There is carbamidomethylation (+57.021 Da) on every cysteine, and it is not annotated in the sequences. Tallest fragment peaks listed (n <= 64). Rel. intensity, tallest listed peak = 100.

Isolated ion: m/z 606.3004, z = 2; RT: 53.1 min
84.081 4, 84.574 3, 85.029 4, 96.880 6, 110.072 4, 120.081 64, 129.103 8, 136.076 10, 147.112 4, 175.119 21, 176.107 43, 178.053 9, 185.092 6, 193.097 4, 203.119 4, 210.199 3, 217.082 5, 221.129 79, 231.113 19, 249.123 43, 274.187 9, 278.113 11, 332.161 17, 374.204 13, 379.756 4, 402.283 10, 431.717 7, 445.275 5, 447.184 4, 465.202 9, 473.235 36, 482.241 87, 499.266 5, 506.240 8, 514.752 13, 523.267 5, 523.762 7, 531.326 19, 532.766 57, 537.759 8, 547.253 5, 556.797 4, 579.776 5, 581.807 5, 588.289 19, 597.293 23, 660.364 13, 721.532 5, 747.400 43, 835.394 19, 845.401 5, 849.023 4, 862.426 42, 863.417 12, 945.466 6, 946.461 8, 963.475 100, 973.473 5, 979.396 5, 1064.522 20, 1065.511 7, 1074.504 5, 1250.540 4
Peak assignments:
y1 +R: 175.119
y2 +V: 274.187
y3 +K: 402.283
y4 +E: 531.326
y5 +E: 660.364
y6 +S: 747.400
y6++: 374.204
y7 +D: 862.426
y7++: 431.717
y8 +T: 963.475
y8++: 482.241
y9 +T: 1064.522
y9++: 532.766
b2 +FT: 249.123
b4 +TD: 465.202
y7-NH3: 845.401
y8-H2O: 945.466
y8-H2O++: 473.235
y9-H2O++: 523.762
b2-H2O: 231.113
b3-H2O: 332.161
b4-H2O: 447.184
a2: 221.129
parent-H2O++: 597.293
internal-TD: 217.082
imm. K-NH3: 84.081
imm. F: 120.081
Peptide matches:
1) FTTDSEEKVR [almost certain, 99%]
Mods: none | Precursor error: +2.7 ppm | Explained intensity: 73% | Cleavages seen: 9 of 9 | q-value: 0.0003 | Protein: 5'-3' exoribonuclease 1 (XRN1, P22147) | Position in protein: 522-531 | Stretches of unproven order: none

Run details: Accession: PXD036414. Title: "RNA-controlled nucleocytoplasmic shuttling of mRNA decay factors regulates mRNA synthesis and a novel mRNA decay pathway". The sample originates from Saccharomyces cerevisiae. Sample conditions: treatment: anti-FLAG pull-down (bait Xrn1-FLAG); extract: SDS-PAGE in-gel tryptic digest. The proteins underwent trypsin digestion. Tandem mass spectra were obtained on Q Exactive by means of HCD fragmentation.